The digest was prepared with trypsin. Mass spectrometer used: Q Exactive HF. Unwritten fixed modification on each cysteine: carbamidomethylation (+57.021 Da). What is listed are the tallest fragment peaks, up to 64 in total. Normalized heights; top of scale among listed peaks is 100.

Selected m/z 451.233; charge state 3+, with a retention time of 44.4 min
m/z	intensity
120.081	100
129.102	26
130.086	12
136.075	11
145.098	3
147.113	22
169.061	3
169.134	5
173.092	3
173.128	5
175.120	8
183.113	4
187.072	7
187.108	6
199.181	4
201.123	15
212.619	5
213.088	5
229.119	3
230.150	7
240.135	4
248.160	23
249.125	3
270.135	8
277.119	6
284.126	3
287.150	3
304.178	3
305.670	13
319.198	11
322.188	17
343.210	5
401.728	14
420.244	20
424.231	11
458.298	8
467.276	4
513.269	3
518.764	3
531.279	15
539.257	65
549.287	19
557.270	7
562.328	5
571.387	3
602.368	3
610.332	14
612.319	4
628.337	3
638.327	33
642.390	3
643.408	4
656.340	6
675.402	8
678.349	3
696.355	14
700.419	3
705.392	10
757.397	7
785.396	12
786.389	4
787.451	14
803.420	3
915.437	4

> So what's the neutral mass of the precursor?
Neutral mass = 3 × (m/z − 1.00728) = 1350.677 Da.

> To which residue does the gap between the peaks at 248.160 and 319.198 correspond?
The gap comes to 71.038. The residue that fits is alanine (A), residue mass 71.037.

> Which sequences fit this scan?
EGVRDVFETATK 99%

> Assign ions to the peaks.
120.08 [imm(F)]; 129.10 [y1-H2O]; 130.09 [y1-NH3]; 145.10 [int. TA-CO]; 147.11 [y1]; 169.06 [b2-H2O]; 173.09 [int. TA]; 187.07 [b2]; 212.62 [b4-H2O 2+]; 230.15 [y2-H2O]; 248.16 [y2]; 249.13 [int. FE-CO]; 270.14 [b5-H2O 2+]; 277.12 [int. FE]; 319.20 [y3]; 420.24 [y4]; 424.23 [b4-H2O]; 531.28 [y5-H2O]; 539.26 [b5-H2O]; 549.29 [y5]; 557.27 [b5]; 628.34 [a6]; 638.33 [b6-H2O]; 656.34 [b6]; 678.35 [y6-H2O]; 696.36 [y6]; 785.40 [b7-H2O]; 786.39 [b7-NH3]

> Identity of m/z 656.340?
The signal at m/z 656.340 corresponds to b6, namely the first 6 residues (EGVRDV), charge 1+.

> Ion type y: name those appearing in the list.
y1, y2, y3, y4, y5 and y6.

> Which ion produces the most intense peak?
The signal at m/z 120.081 corresponds to imm(F), namely the immonium ion of phenylalanine.

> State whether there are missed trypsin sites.
The count is 1, after R4.